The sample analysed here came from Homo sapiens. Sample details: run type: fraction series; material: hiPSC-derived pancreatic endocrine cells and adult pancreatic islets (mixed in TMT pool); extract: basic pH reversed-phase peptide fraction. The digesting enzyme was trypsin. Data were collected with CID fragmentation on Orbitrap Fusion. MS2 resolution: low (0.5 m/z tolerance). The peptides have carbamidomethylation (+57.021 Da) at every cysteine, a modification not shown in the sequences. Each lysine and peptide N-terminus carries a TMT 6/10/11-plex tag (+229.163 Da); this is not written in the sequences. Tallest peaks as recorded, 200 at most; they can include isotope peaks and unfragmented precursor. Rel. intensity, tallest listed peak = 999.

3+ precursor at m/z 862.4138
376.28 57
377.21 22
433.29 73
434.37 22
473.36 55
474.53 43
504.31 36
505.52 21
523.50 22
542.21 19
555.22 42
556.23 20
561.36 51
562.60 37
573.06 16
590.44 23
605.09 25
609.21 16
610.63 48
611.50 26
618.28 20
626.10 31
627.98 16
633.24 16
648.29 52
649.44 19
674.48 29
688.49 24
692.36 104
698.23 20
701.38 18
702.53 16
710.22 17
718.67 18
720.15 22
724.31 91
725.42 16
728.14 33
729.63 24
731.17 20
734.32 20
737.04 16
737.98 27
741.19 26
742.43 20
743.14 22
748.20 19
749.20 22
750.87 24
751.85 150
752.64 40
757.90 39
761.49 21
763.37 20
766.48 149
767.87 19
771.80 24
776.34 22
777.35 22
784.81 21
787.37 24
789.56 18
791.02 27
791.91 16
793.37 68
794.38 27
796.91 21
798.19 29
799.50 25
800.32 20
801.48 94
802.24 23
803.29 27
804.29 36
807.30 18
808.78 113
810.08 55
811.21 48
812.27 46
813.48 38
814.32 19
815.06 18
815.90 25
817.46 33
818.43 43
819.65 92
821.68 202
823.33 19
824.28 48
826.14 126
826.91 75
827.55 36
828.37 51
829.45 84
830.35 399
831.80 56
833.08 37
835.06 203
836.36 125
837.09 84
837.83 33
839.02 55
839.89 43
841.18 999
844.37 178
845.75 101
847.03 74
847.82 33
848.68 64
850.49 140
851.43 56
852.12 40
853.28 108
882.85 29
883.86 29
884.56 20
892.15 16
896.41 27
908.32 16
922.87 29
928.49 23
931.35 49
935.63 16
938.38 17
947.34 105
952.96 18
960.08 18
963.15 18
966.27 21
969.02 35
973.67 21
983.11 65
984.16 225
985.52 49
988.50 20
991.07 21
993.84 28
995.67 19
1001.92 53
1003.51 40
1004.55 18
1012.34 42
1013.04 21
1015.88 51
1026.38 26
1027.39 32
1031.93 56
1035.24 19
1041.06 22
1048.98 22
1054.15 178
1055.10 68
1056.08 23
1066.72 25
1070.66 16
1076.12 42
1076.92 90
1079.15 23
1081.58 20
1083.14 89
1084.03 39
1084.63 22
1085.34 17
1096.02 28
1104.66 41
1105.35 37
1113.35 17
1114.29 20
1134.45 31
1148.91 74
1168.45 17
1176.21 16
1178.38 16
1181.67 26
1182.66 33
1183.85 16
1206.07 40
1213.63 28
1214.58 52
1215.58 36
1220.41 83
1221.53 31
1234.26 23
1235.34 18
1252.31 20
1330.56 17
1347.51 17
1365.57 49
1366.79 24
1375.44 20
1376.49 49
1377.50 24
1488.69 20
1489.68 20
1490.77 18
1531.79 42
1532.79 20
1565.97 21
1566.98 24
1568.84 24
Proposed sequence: FTMDCVAPTIHVYEHHENR (confidence 99%)
Modifications: only the fixed ones
Molecular formula: C110[13C]4H170N31[15N]O33S2
Monoisotopic mass: 2584.2154 Da
Error: +1.6 ppm
Explained intensity: 15%
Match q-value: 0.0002
From protein: ER membrane protein complex subunit 8 (EMC8, O43402)
Protein's organism: Homo sapiens
Order taken from the database: F1-D4, C5-I10, Y13-E14, H16-R19
Peaks accounted for:
y4: 555.22
y4 iso1: 556.23
y5: 692.36
b4: 724.31
b4 iso1: 725.42
b11++: 751.85
y12++ or b17+++: 766.48
b12++: 801.48
b14++: 947.34
y7: 984.16
b7 or y17++: 1054.15
y8: 1083.14
y8 iso1: 1084.03
y9: 1220.41
y9 iso1: 1221.53
b10: 1365.57